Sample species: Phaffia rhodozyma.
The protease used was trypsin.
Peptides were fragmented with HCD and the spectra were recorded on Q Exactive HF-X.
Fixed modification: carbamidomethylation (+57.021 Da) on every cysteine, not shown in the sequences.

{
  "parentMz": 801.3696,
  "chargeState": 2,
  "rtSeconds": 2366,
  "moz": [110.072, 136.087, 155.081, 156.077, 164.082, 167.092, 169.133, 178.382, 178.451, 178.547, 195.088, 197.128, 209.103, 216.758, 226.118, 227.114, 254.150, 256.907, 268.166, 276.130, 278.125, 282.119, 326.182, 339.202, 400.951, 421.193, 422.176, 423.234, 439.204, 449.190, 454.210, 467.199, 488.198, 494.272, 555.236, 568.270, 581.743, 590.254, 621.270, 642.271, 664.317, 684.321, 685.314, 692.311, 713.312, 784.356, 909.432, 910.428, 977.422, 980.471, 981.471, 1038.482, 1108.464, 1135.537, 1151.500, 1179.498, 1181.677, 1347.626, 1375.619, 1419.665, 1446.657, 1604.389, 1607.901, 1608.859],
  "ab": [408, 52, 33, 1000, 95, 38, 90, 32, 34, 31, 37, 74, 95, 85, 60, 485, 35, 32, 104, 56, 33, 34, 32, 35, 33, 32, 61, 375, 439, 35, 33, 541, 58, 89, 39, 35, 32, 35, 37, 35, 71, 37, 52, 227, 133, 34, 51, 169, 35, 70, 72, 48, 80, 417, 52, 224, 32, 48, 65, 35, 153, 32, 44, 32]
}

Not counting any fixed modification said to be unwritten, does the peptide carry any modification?
No, there is none to report.

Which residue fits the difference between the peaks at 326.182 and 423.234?
The observed gap, 97.052, agrees with the residue mass of proline (P), 97.053.

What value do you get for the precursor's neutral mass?
Using (m/z − 1.00728) × 2, the mass is 1600.725 Da.

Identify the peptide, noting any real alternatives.
ANSGHPGAPMGMAPVAH, 0.99

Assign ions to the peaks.
| m/z | ion |
|---|---|
| 156.077 | y1 |
| 467.199 | b5 |
| 227.114 | y2 |
| 439.204 | a5 |
| 1135.537 | y12 |
| 110.072 | imm H |
| 423.234 | y4 |
| 692.311 | b8 |
| 1179.498 | b13 |
| 910.428 | y9 |
| 1446.657 | b16 |
| 268.166 | int APV |
| 209.103 | y2-H2O |
| 169.133 | int PV-CO |
| 494.272 | y5 |
| 1108.464 | b12 |
| 197.128 | int PV |
| 981.471 | y10 |
| 664.317 | a8 |
| 1375.619 | b15 |
| 226.118 | int PGA |
| 488.198 | int PMGMA |
| 1151.500 | a13 |
| 1038.482 | y11 |
| 1347.626 | a15 |
| 167.092 | int GH-CO |
| 195.088 | int GH |
| 621.270 | b7 |
| 449.190 | b5-H2O |
| 977.422 | b11 |
| 568.270 | y12++ |
| 339.202 | int APVA |
| 590.254 | b13++ |
| 282.119 | int SGH |
| 454.210 | int PGAPM |
| 155.081 | int PG |
| 326.182 | y3 |
| 581.743 | b13-NH3++ |